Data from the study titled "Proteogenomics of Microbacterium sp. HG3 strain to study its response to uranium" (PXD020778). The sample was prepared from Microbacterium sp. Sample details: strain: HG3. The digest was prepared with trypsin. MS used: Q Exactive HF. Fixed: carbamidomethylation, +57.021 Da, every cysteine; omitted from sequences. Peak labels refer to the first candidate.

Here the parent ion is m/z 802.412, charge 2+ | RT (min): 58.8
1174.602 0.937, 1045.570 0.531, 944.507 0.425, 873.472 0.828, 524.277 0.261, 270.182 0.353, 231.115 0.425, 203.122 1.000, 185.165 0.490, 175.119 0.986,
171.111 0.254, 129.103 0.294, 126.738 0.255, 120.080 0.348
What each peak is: y1 175.119 | y8 873.472 | y9 944.507 | y10 1045.570 | y11 1174.602 | b2 231.115 | a2 203.122 | internal VA 171.111
Peptide matches:
#1 MVAQETAGSVDNLLR - 0.90
Modifications: none
Monoisotopic mass: 1602.8036 Da
Matched intensity: 73%
Bond coverage: 6 of 14